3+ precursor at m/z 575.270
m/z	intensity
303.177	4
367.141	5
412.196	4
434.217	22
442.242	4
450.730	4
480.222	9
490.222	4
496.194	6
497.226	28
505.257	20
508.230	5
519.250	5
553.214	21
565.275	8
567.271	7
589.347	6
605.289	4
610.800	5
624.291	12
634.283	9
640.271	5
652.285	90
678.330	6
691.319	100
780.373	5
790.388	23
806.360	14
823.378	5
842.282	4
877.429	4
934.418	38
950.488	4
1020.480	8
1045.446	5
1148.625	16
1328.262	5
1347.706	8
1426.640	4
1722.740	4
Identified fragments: 303.177 is y3 | 434.217 is y4 | 505.257 is y5 | 691.319 is y7 | 790.388 is y8 | 496.194 is b3 | 553.214 is b4 | 652.285 is b5 | 806.360 is b7 | 934.418 is b8 | 624.291 is a5
Possible identities:
- (+57.02)-DWHGVPGQVDAAMAGR: toss-up
- DWH(+57.02)GVPGQVDAAMAGR: long shot
Observed mass: 1722.788 Da

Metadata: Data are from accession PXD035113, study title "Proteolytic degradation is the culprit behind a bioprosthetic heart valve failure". The sample under study is from Homo sapiens. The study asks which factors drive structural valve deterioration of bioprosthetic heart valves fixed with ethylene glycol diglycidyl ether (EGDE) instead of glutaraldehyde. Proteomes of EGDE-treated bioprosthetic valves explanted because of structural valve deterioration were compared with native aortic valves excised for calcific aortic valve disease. The digestion used trypsin. What were the spectra measured on? maXis.